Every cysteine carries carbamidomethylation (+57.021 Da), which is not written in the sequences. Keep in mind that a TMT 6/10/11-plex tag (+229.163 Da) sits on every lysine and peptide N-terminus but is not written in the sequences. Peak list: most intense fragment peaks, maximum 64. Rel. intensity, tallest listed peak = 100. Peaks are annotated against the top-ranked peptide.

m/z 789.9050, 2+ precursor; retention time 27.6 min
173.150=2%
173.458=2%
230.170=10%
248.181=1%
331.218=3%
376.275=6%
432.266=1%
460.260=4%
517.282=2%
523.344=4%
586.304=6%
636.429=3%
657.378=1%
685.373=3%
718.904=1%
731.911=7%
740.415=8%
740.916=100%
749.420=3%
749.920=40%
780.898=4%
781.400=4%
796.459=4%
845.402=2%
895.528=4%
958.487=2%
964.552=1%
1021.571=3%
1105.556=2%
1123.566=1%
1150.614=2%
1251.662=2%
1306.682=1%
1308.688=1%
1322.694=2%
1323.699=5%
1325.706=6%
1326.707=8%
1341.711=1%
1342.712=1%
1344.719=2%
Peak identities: y1 at 376.275, y2 at 523.344, y3 at 636.429, y4 at 796.459, y5 at 895.528, b1 at 331.218, b2 at 460.260, b3 at 517.282, y6-H3PO4 at 964.552, y7-H3PO4 at 1021.571, y8-H3PO4 at 1150.614, b4-H3PO4 at 586.304, b5-H3PO4 at 685.373, b6-H3PO4 at 845.402, b7-H3PO4 at 958.487, b8-H3PO4 at 1105.556, a2 at 432.266, p-H3PO4^2+ at 740.916, p-H2O^2+ at 780.898, tag ion at 230.170, p-H2O^2+ iso1 at 781.400
Top candidate: TEGS(ph)VCLFK (confidence 99%)
Modified residues: phosphorylation on S4
Theoretical neutral mass: 1577.7930 Da
Precursor error: +1.5 ppm
Backbone bonds with an ion: 8 of 8
Observed mass: 1577.795 Da
Order not shown by the fragments: none

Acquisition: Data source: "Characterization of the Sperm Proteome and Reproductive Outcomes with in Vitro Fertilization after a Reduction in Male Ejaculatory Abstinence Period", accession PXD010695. Organism: Homo sapiens. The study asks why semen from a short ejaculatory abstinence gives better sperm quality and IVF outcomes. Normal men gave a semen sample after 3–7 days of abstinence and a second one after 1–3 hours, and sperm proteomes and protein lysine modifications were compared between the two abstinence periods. The proteins underwent trypsin digestion. Mass spectrometer Orbitrap Fusion, fragmentation HCD.